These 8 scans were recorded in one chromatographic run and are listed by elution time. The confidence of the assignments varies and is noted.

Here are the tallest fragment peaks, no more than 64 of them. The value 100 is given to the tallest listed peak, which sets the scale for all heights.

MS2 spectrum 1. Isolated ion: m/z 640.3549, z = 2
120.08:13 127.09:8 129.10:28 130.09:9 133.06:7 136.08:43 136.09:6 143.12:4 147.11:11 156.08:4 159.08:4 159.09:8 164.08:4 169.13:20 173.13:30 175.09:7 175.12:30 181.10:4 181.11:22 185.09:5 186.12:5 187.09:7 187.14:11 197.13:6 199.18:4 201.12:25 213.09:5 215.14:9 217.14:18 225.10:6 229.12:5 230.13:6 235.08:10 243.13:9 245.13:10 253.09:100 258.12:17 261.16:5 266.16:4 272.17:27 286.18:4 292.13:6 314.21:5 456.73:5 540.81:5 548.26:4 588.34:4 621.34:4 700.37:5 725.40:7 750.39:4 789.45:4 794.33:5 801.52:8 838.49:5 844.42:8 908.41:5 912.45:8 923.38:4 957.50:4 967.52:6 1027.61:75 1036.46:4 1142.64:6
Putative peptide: HDPETSVLILR, leaning
Neutral mass: 1278.695 Da
Ion assignments:
y1	175.12
a2	225.10
b2-H2O	235.08
b2	253.09
y7	801.52
y9	1027.61
y10	1142.64

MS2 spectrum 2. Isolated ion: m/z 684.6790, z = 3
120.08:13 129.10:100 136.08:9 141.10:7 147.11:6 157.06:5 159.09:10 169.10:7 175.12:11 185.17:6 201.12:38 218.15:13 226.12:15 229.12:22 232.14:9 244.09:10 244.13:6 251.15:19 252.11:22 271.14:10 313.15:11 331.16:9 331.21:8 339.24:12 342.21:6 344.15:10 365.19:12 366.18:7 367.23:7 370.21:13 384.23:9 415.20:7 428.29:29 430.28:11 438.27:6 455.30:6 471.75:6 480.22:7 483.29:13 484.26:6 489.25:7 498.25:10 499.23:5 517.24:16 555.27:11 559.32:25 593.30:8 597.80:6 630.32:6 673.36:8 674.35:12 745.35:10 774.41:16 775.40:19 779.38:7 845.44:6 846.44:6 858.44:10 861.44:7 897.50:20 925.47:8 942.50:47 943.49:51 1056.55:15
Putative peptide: SDKWIDIHNPATNEVVGR as its M+1 isotope, tentative; SDKWIDIHN(deam)PATNEVVGR, doubtful
Protein's organism: Mus musculus
Neutral mass: 2051.015 Da (M+1 peak)
Ion assignments, taking the likeliest candidate:
immonium W	159.09
y1	175.12
y2	232.14
b3-H2O	313.15
b3	331.16
y3	331.21
int IHN	365.19
int DIH	366.18
int WID	415.20
y4	430.28
y9++	471.75
int DIHN	480.22
b8-H2O++	489.25
b8++	498.25
b4-H2O	499.23
b4	517.24
b9++	555.27
y5	559.32
b5	630.32
y6	673.36
b6	745.35
y7	774.41
y8	845.44
b7	858.44
y9-NH3	925.47
y9	942.50
y10	1056.55

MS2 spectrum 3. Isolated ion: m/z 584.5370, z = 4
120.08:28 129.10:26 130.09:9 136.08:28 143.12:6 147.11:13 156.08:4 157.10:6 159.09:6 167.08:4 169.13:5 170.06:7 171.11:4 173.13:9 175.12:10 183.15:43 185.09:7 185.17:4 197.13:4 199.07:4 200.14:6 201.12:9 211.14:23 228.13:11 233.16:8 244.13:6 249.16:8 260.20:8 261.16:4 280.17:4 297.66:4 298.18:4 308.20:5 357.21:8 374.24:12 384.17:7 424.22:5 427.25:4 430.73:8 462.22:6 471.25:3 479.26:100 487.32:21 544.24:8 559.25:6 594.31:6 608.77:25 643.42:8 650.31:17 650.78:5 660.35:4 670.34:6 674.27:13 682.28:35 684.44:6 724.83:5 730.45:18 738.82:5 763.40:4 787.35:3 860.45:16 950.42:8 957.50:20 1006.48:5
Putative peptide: TREGN(deam)DLYHEM(ox)IESGVINLK, fairly confident
Monoisotopic mass: 2334.1162 Da
Protein's organism: Mus musculus
Neutral mass: 2334.119 Da
Stretches of unproven order: T1-N5, G15-V16
Ion assignments:
y1-H2O	129.10
y1-NH3	130.09
immonium Y	136.08
y1	147.11
int SGV	244.13
y2	260.20
y3-NH3	357.21
y3	374.24
y4	487.32
b9++	544.24
b5	559.25
b10++	608.77
y6	643.42
b6	674.27
b11++	682.28
y7	730.45
b12++	738.82
b7	787.35
b8	950.42

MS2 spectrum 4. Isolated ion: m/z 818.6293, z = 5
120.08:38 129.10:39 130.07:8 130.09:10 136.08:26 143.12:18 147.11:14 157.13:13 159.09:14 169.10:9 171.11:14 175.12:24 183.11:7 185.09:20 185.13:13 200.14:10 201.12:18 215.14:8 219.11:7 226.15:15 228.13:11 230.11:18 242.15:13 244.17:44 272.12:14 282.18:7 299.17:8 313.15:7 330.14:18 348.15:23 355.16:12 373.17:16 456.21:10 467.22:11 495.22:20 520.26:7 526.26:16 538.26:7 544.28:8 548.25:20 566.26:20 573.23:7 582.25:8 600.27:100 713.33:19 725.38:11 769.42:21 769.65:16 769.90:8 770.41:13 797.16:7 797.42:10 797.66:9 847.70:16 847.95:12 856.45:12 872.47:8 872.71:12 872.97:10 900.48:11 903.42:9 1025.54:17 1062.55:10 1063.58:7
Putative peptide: GDVTTQVALQPALKFNGGGHINHTIFWTNLSPKGGGEPK as its M+2 isotope, tentative; GDVTTQVALQPALKFN(deam)GGGHINHTIFWTNLSPKGGGEPK as its M+1 isotope, doubtful
Neutral mass: 4088.110 Da (M+2 peak)
Ion assignments, taking the likeliest candidate:
immonium F	120.08
y1-H2O	129.10
y1-NH3	130.09
y1	147.11
immonium W	159.09
y2-H2O	226.15
y2	244.17
b3	272.12
int PAL	282.18
int QVA	299.17
b4-H2O	355.16
b4	373.17
b5-H2O	456.21
y6-H2O	526.26
y6	544.28
y8	769.42
y9	856.45
y29+++	1025.54

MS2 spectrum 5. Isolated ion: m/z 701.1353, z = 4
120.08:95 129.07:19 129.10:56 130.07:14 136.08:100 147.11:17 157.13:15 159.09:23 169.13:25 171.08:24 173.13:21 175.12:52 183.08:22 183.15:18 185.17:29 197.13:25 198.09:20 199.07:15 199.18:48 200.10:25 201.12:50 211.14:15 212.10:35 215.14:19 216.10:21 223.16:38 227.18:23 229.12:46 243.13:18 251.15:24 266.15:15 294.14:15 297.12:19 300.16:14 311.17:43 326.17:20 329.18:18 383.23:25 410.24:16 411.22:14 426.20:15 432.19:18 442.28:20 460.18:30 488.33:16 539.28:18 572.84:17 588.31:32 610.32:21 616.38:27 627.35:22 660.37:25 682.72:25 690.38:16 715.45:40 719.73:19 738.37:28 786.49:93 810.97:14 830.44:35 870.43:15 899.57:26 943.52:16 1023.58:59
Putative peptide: QSLVEAQPNVDKLVEDHLAVQSLIR, fairly confident
Monoisotopic mass: 2800.5083 Da
Protein's organism: Mus musculus
Neutral mass: 2800.512 Da
Stretches of unproven order: Q1-S2, V4-Q7, P8-D11, K12-L13, V14-H17, S22-I24
Ion assignments:
y1	175.12
b2-H2O	198.09
b2-NH3	199.07
b2	216.10
int VEA	300.16
b3-H2O	311.17
b3	329.18
b4-H2O	410.24
b4-NH3	411.22
int EAQP	426.20
y4	488.33
b5-H2O	539.28
b6-H2O	610.32
y5	616.38
y18+++	682.72
y12++	690.38
y6	715.45
b7-H2O	738.37
y7	786.49
y14++	810.97
y8	899.57
y18++	1023.58

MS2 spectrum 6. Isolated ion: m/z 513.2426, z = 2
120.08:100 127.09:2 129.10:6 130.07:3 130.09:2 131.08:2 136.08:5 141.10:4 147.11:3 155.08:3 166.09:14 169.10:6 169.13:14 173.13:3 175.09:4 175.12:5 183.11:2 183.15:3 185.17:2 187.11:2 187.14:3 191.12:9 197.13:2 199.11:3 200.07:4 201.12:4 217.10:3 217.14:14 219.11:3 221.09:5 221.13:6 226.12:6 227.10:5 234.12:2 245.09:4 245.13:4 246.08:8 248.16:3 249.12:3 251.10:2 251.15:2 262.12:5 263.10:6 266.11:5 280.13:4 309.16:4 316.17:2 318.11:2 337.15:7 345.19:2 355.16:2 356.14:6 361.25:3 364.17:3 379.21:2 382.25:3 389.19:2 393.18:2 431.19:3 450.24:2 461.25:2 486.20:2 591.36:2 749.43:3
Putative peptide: IMEGPAFNF, tentative
Neutral mass: 1024.471 Da
Ion assignments:
immonium F	120.08
int GP-CO	127.09
int PA-CO	141.10
int GP	155.08
y1	166.09
int PA	169.10
int AF-CO	191.12
a2	217.14
int AF	219.11
int GPA	226.12
b2	245.13
y2-H2O	262.12
y2-NH3	263.10
y2	280.13
int PAF	316.17
int MEG	318.11
int EGPA	355.16
b4	431.19

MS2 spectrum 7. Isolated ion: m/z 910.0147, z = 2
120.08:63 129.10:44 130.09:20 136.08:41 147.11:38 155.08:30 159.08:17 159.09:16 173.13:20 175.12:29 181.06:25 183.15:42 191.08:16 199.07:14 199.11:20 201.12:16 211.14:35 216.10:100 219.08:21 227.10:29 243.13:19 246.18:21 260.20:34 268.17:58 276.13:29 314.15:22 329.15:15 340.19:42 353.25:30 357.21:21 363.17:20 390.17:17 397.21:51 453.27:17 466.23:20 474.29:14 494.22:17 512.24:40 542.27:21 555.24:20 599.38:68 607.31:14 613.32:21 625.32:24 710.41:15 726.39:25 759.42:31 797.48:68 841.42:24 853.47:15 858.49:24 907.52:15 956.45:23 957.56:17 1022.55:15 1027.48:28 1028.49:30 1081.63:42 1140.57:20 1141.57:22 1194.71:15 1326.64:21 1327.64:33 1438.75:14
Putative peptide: LPGLEDLGVQPTPLELK, confident
Monoisotopic mass: 1818.0139 Da
Protein's organism: Mus musculus
Neutral mass: 1818.015 Da
Stretches of unproven order: L4-D6, G8-Q10, P11-T12, P13-E15
Ion assignments:
y1-H2O	129.10
y1-NH3	130.09
y1	147.11
a2	183.15
b2	211.14
y2	260.20
b3	268.17
int PLE	340.19
int PGLE	397.21
int PLEL	453.27
int PGLED	512.24
y5	599.38
b6-H2O	607.31
b6	625.32
y7	797.48
y16++	853.47
y8-H2O	907.52
b10	1022.55
y10	1081.63
y11	1194.71

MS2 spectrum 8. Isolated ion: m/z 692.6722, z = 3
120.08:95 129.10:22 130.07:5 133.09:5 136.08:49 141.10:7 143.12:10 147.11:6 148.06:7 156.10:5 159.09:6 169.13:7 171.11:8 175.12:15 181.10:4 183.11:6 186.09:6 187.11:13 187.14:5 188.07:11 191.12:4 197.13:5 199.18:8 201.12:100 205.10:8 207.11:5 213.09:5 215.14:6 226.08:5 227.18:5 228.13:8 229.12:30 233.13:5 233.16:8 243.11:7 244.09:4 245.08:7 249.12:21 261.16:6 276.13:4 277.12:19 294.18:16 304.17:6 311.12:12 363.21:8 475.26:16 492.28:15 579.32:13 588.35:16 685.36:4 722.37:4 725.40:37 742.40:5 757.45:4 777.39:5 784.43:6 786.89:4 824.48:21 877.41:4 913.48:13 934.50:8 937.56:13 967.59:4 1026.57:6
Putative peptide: DIFEEDENFLVHLSNVR, fairly confident
Monoisotopic mass: 2074.9960 Da
Neutral mass: 2074.995 Da
Stretches of unproven order: D1-I2, F3-F9, S14-V16
Ion assignments:
immonium F	120.08
y1	175.12
a2	201.12
int EN-H2O	226.08
b2	229.12
int IF-CO	233.16
int EN	244.09
int ED	245.08
int FE-CO	249.12
int IF	261.16
int FE	277.12
y6++	363.21
y4	475.26
y5	588.35
y6	725.40
y13-H2O++	777.39
y7	824.48
y8	937.56

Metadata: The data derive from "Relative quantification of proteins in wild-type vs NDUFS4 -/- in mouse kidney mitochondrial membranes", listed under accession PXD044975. The sample was prepared from Mus musculus. Kidney mitochondrial membranes (20 µg) digested with trypsin in 0.5% deoxycholate for 48 h; deoxycholate removed by ethyl acetate extraction; nano C18 reverse-phase LC, 84 min gradient; Q Exactive Plus, HCD top-10 DDA, label-free. Conditions of this sample: material: kidney mitochondrial membranes; genotype: wild type; health: healthy; time: age 4-5 weeks. Digestion was done with trypsin. Ions fragmented via HCD.